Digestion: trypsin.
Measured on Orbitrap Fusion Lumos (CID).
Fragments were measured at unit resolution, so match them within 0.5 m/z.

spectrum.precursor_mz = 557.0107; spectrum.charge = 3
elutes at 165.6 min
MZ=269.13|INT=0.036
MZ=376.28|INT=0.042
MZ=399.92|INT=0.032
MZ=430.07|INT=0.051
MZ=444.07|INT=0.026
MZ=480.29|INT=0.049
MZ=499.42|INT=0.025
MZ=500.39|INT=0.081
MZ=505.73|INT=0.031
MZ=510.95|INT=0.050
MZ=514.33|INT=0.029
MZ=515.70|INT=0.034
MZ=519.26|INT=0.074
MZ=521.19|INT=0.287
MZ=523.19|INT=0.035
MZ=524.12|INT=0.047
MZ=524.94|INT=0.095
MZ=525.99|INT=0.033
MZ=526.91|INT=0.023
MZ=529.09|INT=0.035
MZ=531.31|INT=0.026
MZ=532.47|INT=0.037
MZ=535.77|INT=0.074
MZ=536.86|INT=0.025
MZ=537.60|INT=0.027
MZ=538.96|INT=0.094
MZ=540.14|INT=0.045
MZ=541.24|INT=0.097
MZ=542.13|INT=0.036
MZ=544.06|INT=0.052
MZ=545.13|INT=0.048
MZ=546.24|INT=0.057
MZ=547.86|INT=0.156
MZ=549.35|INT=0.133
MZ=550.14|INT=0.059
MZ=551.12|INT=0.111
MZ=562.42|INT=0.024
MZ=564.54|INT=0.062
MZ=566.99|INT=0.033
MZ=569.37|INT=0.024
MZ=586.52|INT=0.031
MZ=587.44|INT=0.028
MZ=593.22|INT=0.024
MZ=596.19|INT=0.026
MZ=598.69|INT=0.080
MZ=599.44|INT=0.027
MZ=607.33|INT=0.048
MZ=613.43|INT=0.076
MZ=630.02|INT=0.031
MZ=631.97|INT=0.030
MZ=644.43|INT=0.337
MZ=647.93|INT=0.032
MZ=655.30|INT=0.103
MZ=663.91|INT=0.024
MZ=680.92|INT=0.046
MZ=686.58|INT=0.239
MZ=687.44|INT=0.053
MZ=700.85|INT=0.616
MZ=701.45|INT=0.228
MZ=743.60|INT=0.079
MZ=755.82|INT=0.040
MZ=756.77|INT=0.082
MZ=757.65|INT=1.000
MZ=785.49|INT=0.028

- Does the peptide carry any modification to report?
  Yes, namely a TMT 6/10/11-plex tag on the N-terminus, a TMT 6/10/11-plex tag on K2 and carbamidomethylation on C7.

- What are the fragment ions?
  269.13 y2 +LH
500.39 b5++
644.43 b7++ +QC[+57.0215]
700.85 b8++ +L
757.65 b9++ +L
551.12 precursor-H2O+++

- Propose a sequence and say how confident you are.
  [+229.1629]-LK[+229.1629]LSVQC[+57.0215]LLH - 90%

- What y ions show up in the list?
  y2.

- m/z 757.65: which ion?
  The identity of the m/z 757.65 peak is b9++: the first 9 residues (LKLSVQCLL), charge 2+.